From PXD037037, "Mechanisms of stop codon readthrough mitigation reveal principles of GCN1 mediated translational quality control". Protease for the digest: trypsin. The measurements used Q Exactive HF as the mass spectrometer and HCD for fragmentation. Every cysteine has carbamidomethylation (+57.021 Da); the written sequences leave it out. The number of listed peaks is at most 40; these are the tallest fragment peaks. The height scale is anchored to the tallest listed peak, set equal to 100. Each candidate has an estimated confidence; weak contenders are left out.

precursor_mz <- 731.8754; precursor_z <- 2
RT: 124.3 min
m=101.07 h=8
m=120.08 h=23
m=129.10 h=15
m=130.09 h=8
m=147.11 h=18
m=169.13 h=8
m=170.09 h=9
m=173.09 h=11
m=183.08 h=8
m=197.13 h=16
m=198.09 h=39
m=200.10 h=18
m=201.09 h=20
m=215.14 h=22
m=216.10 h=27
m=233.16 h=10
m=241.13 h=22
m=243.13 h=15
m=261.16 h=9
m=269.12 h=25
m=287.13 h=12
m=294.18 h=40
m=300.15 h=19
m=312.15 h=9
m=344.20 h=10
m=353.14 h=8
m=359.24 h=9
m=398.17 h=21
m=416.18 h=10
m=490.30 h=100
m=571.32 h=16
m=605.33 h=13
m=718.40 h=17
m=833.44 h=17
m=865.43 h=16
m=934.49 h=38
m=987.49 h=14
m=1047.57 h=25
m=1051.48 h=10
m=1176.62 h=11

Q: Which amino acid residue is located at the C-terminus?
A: K, lysine.

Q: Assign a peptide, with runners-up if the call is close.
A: GGTAELTDIDPVFK (very strong, 99%)

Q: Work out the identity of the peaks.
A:
- immonium F, 120.08
- y1-H2O, 129.10
- y1-NH3, 130.09
- y1, 147.11
- PV-CO internal, 169.13
- TA internal, 173.09
- AE-H2O internal, 183.08
- PV internal, 197.13
- b3-H2O, 198.09
- AE internal, 201.09
- LT internal, 215.14
- b3, 216.10
- b4-H2O, 269.12
- b4, 287.13
- y2, 294.18
- DPV internal, 312.15
- PVF internal, 344.20
- b5-H2O, 398.17
- b5, 416.18
- y4, 490.30
- y5, 605.33
- y7, 833.44
- y8, 934.49
- y9, 1047.57
- y10, 1176.62
Another precursor seems to contribute: IEGLGEM[+15.9949]FPDALR, 2+, precursor 732.36. Ions: b2 243.13, b3 300.15, y3 359.24, y5 571.32, y9 1051.48